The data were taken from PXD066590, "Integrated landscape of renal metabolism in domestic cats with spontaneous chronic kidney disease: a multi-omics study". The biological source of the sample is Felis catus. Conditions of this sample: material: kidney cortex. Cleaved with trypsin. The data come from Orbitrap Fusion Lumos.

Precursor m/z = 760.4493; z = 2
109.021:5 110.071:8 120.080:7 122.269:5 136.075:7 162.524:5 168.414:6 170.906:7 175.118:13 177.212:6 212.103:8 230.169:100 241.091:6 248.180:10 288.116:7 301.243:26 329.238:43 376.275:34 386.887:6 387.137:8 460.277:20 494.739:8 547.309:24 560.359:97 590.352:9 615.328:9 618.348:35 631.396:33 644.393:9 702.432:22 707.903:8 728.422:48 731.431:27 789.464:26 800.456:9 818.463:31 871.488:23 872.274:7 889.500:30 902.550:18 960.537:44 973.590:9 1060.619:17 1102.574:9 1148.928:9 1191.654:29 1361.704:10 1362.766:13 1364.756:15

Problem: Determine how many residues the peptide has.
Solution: 11 residues.

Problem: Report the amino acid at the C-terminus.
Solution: Lysine, written K.

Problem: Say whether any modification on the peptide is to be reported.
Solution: Yes. Modification list: a TMT 6/10/11-plex tag on the N-terminus and a TMT 6/10/11-plex tag on K11.

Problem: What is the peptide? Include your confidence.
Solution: [+229.1629]-VMSALSAAPSK[+229.1629] (confidence 0.99)

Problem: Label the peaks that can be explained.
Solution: 230.17 [cleaved tag] | 301.24 [a1+] | 329.24 [b1+] | 376.28 [y1+] | 460.28 [b2+] | 547.31 [b3+] | 560.36 [y3+] | 590.35 [a4+] | 618.35 [b4+] | 631.40 [y4+] | 702.43 [y5+] | 731.43 [b5+] | 789.46 [y6+] | 800.46 [b6-H2O+] | 818.46 [b6+] | 871.49 [b7-H2O+] | 889.50 [b7+] | 902.55 [y7+] | 960.54 [b8+] | 973.59 [y8+] | 1060.62 [y9+] | 1191.65 [y10+]

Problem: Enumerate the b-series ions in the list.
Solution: b1, b2, b3, b4, b5, b6, b7 and b8.

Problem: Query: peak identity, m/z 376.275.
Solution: m/z 376.275 corresponds to y1+, i.e. the last residue (K), charge 1+.

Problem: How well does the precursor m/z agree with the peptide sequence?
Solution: The error is -0.3 ppm, given a calculated m/z of 760.4495.